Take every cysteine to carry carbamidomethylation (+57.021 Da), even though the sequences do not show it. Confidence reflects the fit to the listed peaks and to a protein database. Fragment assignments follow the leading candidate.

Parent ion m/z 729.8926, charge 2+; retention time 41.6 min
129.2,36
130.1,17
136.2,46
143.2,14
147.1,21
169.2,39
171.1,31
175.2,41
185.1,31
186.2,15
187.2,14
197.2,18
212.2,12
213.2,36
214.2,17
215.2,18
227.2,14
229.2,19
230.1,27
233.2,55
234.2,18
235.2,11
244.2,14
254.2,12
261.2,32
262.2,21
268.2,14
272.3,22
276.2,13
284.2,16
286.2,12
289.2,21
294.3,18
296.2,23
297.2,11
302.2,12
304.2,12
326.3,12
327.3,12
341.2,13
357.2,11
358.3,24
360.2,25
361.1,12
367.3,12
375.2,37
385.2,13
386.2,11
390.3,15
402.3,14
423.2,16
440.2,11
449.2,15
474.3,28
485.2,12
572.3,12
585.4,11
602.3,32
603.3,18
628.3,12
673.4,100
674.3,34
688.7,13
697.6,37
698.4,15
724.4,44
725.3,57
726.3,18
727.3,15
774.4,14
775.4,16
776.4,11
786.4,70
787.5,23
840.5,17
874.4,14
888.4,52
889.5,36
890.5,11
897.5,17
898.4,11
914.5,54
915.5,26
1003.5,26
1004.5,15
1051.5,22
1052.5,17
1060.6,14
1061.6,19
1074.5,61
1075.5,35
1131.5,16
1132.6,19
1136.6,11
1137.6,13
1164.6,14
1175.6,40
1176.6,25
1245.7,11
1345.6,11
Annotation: {"y1+": 175.2, "y2+": 304.2, "y3+": 375.2, "y4+": 474.3, "y5+": 602.3, "y7+": 786.4, "y8+": 914.5, "y9+": 1074.5, "y10+": 1175.6, "y12+": 1345.6, "b2+": 171.1, "b3+": 284.2, "b4+": 385.2, "y5-NH3+": 585.4, "y8-NH3+": 897.5, "b4-H2O+": 367.3, "b8-NH3+": 840.5, "b11-H2O+": 1137.6, "a2+": 143.2, "y3-H2O+ or a4+": 357.2, "y6+ or b6+": 673.4, "y7+ 13C": 787.5, "y8-NH3+ 13C": 898.4, "y8+ 13C": 915.5, "y9+ 13C": 1075.5, "y10+ 13C": 1176.6}
Peptide: IGLTCQLAQVAER
Certainty: confident, 99%
Formula: C61H107N19O20S
Monoisotopic mass: 1457.7660 Da
Mass error: +3.2 ppm
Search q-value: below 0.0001
Species: Escherichia coli

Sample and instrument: Derived from Escherichia coli. The sample: material: cell pellet; medium: Mueller-Hinton II broth; time: overnight culture. The protein sample was treated with trypsin for digestion. Instrument used: Orbitrap Fusion Lumos. Fragmentation used: HCD. Expect fragment mass errors of up to 0.5 m/z.